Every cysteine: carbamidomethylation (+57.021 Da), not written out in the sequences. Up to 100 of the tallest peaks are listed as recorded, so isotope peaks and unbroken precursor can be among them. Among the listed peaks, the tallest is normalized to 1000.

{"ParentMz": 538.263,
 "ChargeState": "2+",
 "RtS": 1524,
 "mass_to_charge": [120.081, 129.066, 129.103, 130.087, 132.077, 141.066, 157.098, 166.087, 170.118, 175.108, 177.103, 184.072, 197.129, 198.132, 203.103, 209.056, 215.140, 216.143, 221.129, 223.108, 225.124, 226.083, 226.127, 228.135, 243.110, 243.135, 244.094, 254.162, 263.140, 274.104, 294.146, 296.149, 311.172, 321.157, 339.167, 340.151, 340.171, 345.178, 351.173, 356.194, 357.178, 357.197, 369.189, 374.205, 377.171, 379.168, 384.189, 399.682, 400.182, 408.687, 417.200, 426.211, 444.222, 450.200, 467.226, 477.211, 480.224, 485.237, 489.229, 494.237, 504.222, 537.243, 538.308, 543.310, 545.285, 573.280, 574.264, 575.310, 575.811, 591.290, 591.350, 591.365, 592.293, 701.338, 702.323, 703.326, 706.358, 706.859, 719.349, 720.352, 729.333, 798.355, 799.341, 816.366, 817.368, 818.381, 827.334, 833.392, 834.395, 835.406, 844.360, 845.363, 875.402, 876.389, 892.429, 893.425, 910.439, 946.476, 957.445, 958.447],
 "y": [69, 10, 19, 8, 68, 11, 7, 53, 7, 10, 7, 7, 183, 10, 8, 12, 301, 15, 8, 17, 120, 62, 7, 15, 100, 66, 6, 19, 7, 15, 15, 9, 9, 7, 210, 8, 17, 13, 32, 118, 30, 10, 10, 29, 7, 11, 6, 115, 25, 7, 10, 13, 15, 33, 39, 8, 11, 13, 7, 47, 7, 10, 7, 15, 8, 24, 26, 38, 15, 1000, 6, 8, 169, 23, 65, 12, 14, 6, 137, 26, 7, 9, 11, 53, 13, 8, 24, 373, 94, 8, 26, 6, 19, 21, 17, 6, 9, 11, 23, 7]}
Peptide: ELNQPRDGF
How sure: high, 99%
Modifications: none
Calculated monoisotopic mass: 1074.5094 Da
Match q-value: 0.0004
Source protein: Plasma serine protease inhibitor (SERPINA5, P05154)
Position in protein: 117-125
Observed mass: 1074.511 Da
Peak assignments: imm F = 120.081, y1 = 166.087, a2 = 215.140, a2 13C = 216.143, y2 = 223.108, b2-H2O = 225.124, b2-H2O 13C = 226.127, internal-LN = 228.135, internal-NQ = 243.110, b2 = 243.135, internal-PR = 254.162, y5++ = 296.149, b3-H2O = 339.167, b3-NH3 = 340.151, b3-H2O 13C = 340.171, y6-H2O++ = 351.173, internal-LNQ = 356.194, b3 = 357.178, internal-LNQ 13C = 357.197, internal-PRD = 369.189, y7-NH3++ = 408.687, y7++ = 417.200, internal-PRDG = 426.211, b4-H2O = 467.226, y4-NH3 = 477.211, b4 = 485.237, y4 = 494.237, y5-H2O = 573.280, y5-NH3 = 574.264, y5 = 591.290, y5 13C = 592.293, y6-H2O = 701.338, y6-NH3 = 702.323, y6-NH3 13C = 703.326, y6 = 719.349, y6 13C = 720.352, y7-NH3 = 816.366, y7-NH3 13C = 817.368, y7 = 833.392, y7 13C = 834.395, b8-H2O = 892.429, b8-H2O 13C = 893.425, b8 = 910.439, y8 = 946.476

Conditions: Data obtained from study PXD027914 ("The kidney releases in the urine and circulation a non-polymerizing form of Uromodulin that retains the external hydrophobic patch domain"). Taxon: Homo sapiens. Experimental condition: method: Orbitrap Fusion Lumos, chymotrypsin digest, EThcD. The digesting enzyme was chymotrypsin. Acquired with HCD fragmentation.